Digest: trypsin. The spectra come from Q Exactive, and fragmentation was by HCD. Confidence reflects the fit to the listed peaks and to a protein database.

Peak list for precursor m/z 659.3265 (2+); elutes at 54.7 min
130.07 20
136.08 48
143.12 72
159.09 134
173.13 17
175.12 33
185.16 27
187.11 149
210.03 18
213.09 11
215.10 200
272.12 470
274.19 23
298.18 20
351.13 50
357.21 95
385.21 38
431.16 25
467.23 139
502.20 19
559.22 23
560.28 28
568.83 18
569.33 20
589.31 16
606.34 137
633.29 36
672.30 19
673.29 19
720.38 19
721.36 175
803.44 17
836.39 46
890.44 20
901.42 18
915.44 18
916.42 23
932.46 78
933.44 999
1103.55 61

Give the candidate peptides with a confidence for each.
DVGIPDN(deam)FGQVR
Confidence: confident, 99%

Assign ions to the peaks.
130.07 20 unassigned
136.08 48 unassigned
143.12 72 unassigned
159.09 134 unassigned
173.13 17 unassigned
175.12 33 y1
185.16 27 unassigned
187.11 149 a2
210.03 18 unassigned
213.09 11 int(PD)
215.10 200 b2
272.12 470 b3
274.19 23 y2
298.18 20 unassigned
351.13 50 unassigned
357.21 95 a4
385.21 38 b4
431.16 25 unassigned
467.23 139 y8++
502.20 19 unassigned
559.22 23 unassigned
560.28 28 unassigned
568.83 18 unassigned
569.33 20 unassigned
589.31 16 y5-NH3
606.34 137 y5
633.29 36 unassigned
672.30 19 unassigned
673.29 19 unassigned
720.38 19 unassigned
721.36 175 y6
803.44 17 unassigned
836.39 46 y7
890.44 20 unassigned
901.42 18 unassigned
915.44 18 y8-H2O
916.42 23 unassigned
932.46 78 unassigned
933.44 999 y8
1103.55 61 y10

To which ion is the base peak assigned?
m/z 933.44 = y8; the last 8 residues (PDNFGQVR), charge 1+.

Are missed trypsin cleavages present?
Zero missed sites.

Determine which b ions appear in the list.
b2, b3 and b4.

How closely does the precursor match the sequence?
The m/z should be 659.3253 in theory, so the error is +1.8 ppm.